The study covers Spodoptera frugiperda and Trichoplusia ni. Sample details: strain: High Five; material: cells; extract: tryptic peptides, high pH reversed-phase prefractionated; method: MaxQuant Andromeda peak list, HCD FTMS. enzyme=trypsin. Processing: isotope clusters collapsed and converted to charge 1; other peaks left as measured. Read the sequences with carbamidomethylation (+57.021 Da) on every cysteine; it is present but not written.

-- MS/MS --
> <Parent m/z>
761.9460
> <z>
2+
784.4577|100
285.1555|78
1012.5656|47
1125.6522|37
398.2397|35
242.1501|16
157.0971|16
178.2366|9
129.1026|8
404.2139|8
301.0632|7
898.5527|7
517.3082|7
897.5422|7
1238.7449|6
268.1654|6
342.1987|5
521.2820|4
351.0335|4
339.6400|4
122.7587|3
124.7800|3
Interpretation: (+43.01)-IQLLDLPGIIEGAK
Match confidence: 85%
Runners-up: none of these [15%]
Precursor error: +0.5 ppm; Matched intensity: 89%; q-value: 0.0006; Order not fixed by the main ion series: P7-I10, E11-K14
Peak labels:
784.4577: y8
285.1555: b2
1012.5656: y10
1125.6522: y11
398.2397: b3
242.1501: internal-QL
157.0971: b1
129.1026: a1
404.2139: y4
898.5527: y9 M+1
897.5422: y9
1238.7449: y12
268.1654: internal-LPG